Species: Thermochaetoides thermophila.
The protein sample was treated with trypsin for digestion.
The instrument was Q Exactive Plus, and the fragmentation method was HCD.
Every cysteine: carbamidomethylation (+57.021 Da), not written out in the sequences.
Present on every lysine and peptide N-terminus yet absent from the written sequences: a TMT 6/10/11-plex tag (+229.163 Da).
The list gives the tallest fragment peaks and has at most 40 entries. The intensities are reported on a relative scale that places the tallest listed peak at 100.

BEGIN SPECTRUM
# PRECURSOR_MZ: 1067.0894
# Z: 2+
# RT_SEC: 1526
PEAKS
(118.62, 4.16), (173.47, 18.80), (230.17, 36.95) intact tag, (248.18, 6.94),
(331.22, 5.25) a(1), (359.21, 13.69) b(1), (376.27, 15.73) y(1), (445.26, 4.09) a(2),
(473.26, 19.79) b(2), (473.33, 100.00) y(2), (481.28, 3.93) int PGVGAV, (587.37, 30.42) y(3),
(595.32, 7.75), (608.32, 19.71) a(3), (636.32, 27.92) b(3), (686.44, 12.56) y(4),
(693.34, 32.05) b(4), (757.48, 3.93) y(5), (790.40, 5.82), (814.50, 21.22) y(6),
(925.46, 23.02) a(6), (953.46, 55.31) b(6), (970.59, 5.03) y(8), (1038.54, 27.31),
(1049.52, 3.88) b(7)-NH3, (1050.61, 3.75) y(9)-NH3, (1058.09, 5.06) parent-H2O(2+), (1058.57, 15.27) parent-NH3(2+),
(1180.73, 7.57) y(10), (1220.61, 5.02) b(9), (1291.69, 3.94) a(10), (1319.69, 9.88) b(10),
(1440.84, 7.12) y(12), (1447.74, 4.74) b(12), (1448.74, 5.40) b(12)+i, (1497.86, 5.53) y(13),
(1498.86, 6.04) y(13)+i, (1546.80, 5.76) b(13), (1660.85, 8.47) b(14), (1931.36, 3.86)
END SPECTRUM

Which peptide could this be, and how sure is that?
{"ENYGPYLPGVGAVNPK": "99%"}

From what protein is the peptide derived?
Ornithine aminotransferase (CTHT_0070940, G0SFI4, Chaetomium thermophilum), residues 182 to 197.

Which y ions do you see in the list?
y1, y2, y3, y4, y5, y6, y8, y10, y12 and y13.

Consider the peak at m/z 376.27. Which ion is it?
Peak m/z 376.27 -> y(1): the last residue (K), charge 1+.